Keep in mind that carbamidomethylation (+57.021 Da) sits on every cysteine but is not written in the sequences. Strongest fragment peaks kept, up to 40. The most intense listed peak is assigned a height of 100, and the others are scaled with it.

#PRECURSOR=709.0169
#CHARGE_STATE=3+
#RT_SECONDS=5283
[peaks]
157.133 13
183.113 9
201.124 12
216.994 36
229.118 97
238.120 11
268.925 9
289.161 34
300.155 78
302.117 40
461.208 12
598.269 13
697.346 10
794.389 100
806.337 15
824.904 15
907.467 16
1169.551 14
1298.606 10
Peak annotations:
y7: 794.39
b2: 229.12
b3: 300.16
internal PGM(+15.99): 302.12
y2: 289.16
y8: 907.47
y5: 598.27
y4: 461.21
a2: 201.12
y6: 697.35
y11: 1298.61
Proposed peptide: IDAIPGM(+15.99)IEFDIPVHGDNR
Certainty: 98%
Modified residues: oxidation on M7 | Calculated mass: 2124.0310 Da | Explained intensity: 78% | Measured neutral mass: 2124.029 Da | Residues whose order the peaks leave open: I1-D2, I4-I8, E9-D11, G16-D17, N18-R19

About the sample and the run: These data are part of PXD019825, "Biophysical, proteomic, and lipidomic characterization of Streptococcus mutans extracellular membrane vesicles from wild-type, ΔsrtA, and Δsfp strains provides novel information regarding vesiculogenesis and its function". Species of origin: Streptococcus mutans serotype C. Conditions of this sample: material: cytoplasmic membrane; medium: Terleckyj defined medium; genotype: sfp deletion. Protease used: trypsin. The measurements were made on Q Exactive HF.